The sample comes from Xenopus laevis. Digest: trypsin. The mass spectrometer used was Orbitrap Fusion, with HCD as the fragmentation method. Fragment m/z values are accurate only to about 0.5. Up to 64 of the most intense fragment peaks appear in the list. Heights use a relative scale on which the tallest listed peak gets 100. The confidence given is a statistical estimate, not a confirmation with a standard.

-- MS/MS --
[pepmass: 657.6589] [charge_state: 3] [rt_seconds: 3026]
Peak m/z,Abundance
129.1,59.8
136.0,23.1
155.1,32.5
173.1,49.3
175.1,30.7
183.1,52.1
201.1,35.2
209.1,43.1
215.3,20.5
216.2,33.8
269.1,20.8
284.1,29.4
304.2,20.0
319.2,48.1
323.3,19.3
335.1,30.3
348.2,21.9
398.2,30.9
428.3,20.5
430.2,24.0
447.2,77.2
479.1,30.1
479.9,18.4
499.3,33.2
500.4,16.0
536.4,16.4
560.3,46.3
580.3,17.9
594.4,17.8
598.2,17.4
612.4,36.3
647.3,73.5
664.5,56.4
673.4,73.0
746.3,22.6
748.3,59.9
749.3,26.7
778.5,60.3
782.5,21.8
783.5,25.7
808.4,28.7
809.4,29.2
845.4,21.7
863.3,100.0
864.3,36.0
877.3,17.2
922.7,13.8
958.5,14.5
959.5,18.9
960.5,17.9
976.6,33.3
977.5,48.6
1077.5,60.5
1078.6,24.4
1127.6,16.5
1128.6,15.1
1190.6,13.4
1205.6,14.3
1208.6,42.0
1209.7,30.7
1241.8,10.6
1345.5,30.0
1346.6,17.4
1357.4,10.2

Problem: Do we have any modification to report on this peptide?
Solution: No reportable modification.

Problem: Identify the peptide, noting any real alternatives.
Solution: EATNPIHMTLDTSLQGSR
ID confidence: near certain

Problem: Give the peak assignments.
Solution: {"y8": 863.3, "y4": 447.2, "y6": 647.3, "y12^2": 673.4, "y10": 1077.5, "y14^2": 778.5, "y7": 748.3, "b2-H2O": 183.1, "a2": 173.1, "y3": 319.2, "y5": 560.3, "y11": 1208.6, "b11^2": 612.4, "y8+i": 864.3, "b2": 201.1, "y9": 976.6, "y1": 175.1, "y11+i": 1209.7, "y12": 1345.5, "b3-H2O": 284.1, "y7+i": 749.3, "y10+i": 1078.6, "y4-NH3": 430.2, "b7-NH3": 746.3, "y8-H2O": 845.4, "y9-NH3": 959.5, "y12+i": 1346.6, "y9-H2O": 958.5, "y11-H2O": 1190.6}